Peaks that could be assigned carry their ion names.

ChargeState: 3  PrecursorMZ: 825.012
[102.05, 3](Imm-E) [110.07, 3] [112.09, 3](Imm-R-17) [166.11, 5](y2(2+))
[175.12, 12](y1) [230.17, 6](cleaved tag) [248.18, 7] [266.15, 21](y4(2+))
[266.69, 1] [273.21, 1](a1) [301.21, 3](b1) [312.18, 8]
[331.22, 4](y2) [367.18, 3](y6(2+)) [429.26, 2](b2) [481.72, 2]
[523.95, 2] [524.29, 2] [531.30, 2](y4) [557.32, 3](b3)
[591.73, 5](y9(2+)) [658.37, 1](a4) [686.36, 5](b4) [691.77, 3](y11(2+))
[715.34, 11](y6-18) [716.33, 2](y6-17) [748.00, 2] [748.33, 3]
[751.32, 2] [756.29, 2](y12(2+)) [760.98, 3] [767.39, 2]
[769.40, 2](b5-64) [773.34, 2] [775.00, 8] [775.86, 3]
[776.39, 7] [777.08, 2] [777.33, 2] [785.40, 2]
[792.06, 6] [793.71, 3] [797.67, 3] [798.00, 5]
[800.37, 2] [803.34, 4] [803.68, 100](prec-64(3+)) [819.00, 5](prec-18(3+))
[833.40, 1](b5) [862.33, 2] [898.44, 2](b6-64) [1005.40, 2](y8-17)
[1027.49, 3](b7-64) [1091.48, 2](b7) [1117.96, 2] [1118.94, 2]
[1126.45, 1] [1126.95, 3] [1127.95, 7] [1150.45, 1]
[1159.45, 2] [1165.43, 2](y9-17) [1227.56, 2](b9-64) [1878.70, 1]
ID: (tmt)-AQQEM(ox)EEAEC(cam)C(cam)ESDAERR
Probability: 99%
PTMs: a TMT 6/10/11-plex tag on the N-terminus, oxidation on M5, carbamidomethylation on C10 and carbamidomethylation on C11; Monoisotopic mass: 2472.0154 Da; Cleavages seen: 12 of 17; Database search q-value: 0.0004; Protein's organism: Danio rerio; Precursor neutral mass: 2472.014 Da; Stretches of unproven order: A8-E9, C10-E12, S13-D14, A15-E16

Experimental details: The analysed material came from Danio rerio. The sample: material: liver; extract: IMAC phosphopeptide enrichment; tmt mix: wild type and elovl6 knockout livers. Proteins were digested with trypsin. Peptides were fragmented with HCD and the spectra were recorded on Q Exactive Plus.